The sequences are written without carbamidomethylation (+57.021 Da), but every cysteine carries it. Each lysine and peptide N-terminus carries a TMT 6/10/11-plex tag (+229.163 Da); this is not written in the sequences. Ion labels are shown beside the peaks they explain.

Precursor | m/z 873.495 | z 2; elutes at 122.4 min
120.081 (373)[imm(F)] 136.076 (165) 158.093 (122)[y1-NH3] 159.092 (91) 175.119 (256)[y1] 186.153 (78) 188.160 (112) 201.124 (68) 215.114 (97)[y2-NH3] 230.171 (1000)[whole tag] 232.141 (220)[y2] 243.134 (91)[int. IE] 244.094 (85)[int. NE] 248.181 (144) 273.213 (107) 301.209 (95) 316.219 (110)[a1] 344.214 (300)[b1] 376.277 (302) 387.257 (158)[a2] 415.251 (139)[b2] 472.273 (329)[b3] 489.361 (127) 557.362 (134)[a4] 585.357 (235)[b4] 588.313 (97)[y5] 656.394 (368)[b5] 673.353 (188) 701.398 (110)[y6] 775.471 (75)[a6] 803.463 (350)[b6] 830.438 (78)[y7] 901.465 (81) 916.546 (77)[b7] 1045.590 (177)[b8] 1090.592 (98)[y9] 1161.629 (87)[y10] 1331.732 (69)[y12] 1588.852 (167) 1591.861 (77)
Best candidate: NAGLAFIELINEGR 0.99
PTMs: only the fixed ones; Elemental formula: C75[13C]4H129N20[15N]O23; Calculated mass: 1744.9675 Da; Intensity explained: 74%; Backbone bonds with an ion: 11 of 13; Protein's organism: Mus musculus

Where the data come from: Derived from Mus musculus. The sample: material: spinal cord, Triton X-100 insoluble fraction; extract: 0.5% Triton X-100 insoluble fraction. Protease used: trypsin. Spectra from Orbitrap Fusion Lumos.